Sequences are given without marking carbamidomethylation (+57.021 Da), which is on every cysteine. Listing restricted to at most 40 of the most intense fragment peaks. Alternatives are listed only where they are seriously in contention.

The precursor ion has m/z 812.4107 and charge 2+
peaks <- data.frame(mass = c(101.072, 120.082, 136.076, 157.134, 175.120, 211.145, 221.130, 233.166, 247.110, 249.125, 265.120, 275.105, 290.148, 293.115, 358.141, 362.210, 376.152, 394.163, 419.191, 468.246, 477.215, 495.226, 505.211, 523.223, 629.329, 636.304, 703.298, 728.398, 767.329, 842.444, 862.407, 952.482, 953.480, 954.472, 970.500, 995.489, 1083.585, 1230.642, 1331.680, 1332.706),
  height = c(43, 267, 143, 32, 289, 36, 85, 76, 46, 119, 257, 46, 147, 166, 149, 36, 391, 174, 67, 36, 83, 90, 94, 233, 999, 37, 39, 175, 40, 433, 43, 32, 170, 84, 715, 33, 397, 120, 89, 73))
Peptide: EYTFIQNVPLEDR
Est. probability: 0.99
Alternatives: n/a
Chemical formula: C73H110N18O24; Matched intensity: 83%; Taxon: Homo sapiens; Neutral mass: 1622.807 Da; Residues whose order the peaks leave open: E1-Y2, P9-L10
Labelled peaks: {"y1": 175.120, "y2": 290.148, "y3": 419.191, "y5": 629.329, "y6": 728.398, "y7": 842.444, "y8": 970.500, "y9": 1083.585, "b2": 293.115, "b3": 394.163, "b8": 995.489, "y8-H2O": 952.482, "y8-NH3": 953.480, "b2-H2O": 275.105, "b3-H2O": 376.152, "b4-H2O": 523.223, "b5-H2O": 636.304, "a2": 265.120, "internal PL": 211.145, "internal TF-CO": 221.130, "internal TF": 249.125, "internal TFI": 362.210, "imm(Q)": 101.072, "imm(F)": 120.082, "imm(Y)": 136.076}

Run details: Organism of origin: Homo sapiens. Fragmented by HCD.